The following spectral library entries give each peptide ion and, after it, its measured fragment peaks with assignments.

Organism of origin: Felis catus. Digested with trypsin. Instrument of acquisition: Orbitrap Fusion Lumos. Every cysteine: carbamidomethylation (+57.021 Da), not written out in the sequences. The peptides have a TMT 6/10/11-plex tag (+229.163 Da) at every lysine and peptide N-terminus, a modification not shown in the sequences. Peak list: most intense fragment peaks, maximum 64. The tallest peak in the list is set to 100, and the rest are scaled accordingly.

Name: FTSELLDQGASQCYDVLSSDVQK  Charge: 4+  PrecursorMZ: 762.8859
```
102.055 11 <Imm-E>
110.071 14
120.080 23 <Imm-F>
133.043 9 <Imm-C(cam)>
136.075 16 <Imm-Y>
141.102 15
175.118 26
178.239 17
201.123 8
209.103 10
226.118 9
229.118 9
230.169 32 <cleaved tag>
287.191 10
327.164 10
372.279 13
376.275 54 <y1>
388.213 12
400.275 26
433.297 10
439.128 14 <int. CYD>
487.307 11 <y2-17>
504.333 63 <y2>
546.382 8
563.338 46
565.320 10 <b3>
603.400 23 <y3>
610.820 21
638.325 9
664.384 16
674.322 12
692.381 100
694.359 58 <b4>
718.427 17 <y4>
722.354 9
740.337 21
749.400 12
765.432 17
775.417 21
793.427 70
805.459 12 <y5>
807.369 8
807.443 67 <b5>
816.456 12
821.420 10
859.896 9
869.377 16
892.492 25 <y6>
916.439 12
920.526 24 <b6>
954.443 10
982.460 25
1005.574 15 <y7>
1035.552 26 <b7>
1045.008 18
1080.529 9
1097.491 27
1129.051 8
1163.618 8 <b8>
1210.572 28
1221.592 8
1347.633 32
1418.666 30
1555.713 14
```
P(correct): 0.99

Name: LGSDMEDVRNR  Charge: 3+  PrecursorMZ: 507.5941
```
104.053 6 <Imm-M>
110.071 14
112.087 8 <Imm-R-17>
120.080 6
175.118 24 <y1>
212.103 8
221.128 5
230.170 53 <cleaved tag>
262.150 6
264.156 10 <y4-17^2>
272.135 5 <y2-17>
272.669 100 <y4^2>
289.161 5 <y2>
301.244 6
329.238 6
330.183 8 <y5^2>
344.213 9
351.731 14
376.276 25
388.233 7
400.271 8 <b2>
423.756 7
428.236 7 <y3-17>
460.224 37 <y7^2>
475.268 25
475.299 50
479.281 9
487.308 8 <b3>
489.360 13
499.344 13
501.593 6 <p-18^3>
501.921 7 <p-17^3>
565.358 6
585.357 15
588.430 7
589.766 13 <y10^2>
597.411 5
598.414 14
602.335 53 <b4>
629.880 12
642.333 11 <y5-17>
646.305 5
657.378 10
673.317 8
681.824 8
681.897 8
682.325 23
682.395 11
683.394 11
686.396 19
702.472 8
722.416 10
726.470 9
733.377 10 <b5>
771.376 9 <y6-17>
818.469 5
841.475 7
855.461 7
856.495 13
857.469 8
858.499 41
860.509 7
862.416 8 <b6>
977.446 37 <b7>
```
P(correct): 0.99